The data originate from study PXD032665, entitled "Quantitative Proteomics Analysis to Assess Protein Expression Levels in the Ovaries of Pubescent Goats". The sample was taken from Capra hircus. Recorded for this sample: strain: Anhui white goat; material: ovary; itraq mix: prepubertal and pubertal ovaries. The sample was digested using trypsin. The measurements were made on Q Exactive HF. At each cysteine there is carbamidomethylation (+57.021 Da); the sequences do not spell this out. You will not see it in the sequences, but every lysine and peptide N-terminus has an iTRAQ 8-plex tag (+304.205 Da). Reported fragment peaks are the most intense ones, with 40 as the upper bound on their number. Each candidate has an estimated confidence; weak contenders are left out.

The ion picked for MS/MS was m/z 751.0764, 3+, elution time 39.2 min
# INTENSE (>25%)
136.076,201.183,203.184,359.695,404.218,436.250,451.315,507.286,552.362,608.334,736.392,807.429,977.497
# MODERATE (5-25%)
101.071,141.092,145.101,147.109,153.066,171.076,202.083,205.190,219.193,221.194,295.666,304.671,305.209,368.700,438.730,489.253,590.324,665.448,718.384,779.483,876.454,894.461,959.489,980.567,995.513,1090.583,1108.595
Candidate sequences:
#1 MATQASTLYSNNITK (prob. 0.99)
Modified residues: only the fixed ones
Chemical formula: C83[13C]14H163N25[15N]2O31S
Mass error: -2.9 ppm
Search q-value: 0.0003
Neutral mass: 2250.207 Da
What each peak is: y1+ 451.32, y2+ 552.36, y3+ 665.45, y4+ 779.48, y6+ 980.57, b1+ 436.25, b2+ 507.29, b3+ 608.33, b4+ 736.39, b5+ 807.43, b6+ 894.46, b7+ 995.51, b8+ 1108.60, b3-H2O+ 590.32, b4-H2O+ 718.38, b6-H2O+ 876.45, b7-H2O+ 977.50, b8-H2O+ 1090.58, int. SN 202.08, imm Q 101.07, imm Y 136.08, intact tag 305.21